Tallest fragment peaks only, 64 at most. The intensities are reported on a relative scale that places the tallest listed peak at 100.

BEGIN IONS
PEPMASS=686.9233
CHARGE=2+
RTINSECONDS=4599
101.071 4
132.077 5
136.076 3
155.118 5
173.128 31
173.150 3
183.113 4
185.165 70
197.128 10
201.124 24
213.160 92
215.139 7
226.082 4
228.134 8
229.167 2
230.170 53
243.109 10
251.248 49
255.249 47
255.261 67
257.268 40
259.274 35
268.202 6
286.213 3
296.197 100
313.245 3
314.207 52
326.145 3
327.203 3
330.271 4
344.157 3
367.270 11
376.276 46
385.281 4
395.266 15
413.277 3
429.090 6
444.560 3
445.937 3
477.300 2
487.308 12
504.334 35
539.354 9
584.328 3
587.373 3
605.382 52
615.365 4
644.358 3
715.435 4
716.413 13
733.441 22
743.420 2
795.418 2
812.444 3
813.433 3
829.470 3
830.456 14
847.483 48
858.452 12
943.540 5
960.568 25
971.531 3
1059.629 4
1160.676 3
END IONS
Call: VLTVINQTQK(+229.16)
Estimated confidence: 0.99
Modifications: a TMT 6/10/11-plex tag on K10
Theoretical neutral mass: 1371.8289 Da
Bond coverage: 8 of 9
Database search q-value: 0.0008
Precursor neutral mass: 1371.832 Da
Stretches of unproven order: V1-L2
Ions assigned:
imm. Q: 101.071
int. TV-CO: 173.128
int. TV-H2O: 183.113
a2: 185.165
int. LT-H2O: 197.128
int. TV: 201.124
b2: 213.160
int. LT: 215.139
int. IN: 228.134
intact tag: 230.170
int. NQ: 243.109
a3: 286.213
b3-H2O: 296.197
b3: 314.207
int. NQT-H2O: 326.145
int. VIN: 327.203
int. NQT: 344.157
y1: 376.276
a4: 385.281
b4-H2O: 395.266
b4: 413.277
y2-NH3: 487.308
y2: 504.334
y3-H2O: 587.373
y3: 605.382
y4-H2O: 715.435
y4-NH3: 716.413
y4: 733.441
y5-H2O: 829.470
y5-NH3: 830.456
y5: 847.483
y6-NH3: 943.540
y6: 960.568
y7: 1059.629
y8: 1160.676

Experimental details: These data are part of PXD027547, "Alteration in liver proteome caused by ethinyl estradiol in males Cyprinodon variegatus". Material from Cyprinodon variegatus was analysed. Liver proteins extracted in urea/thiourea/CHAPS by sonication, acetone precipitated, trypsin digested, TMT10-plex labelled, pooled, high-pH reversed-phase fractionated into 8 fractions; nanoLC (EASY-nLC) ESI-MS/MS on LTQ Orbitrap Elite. Sample conditions: run type: fraction series; material: liver; sex: male; TMT mix: 5 ethinyl estradiol 100 ng/L pools and 5 solvent control (DMSO) pools; time: 7 days exposure. Enzyme: trypsin. Spectra from LTQ Orbitrap Elite.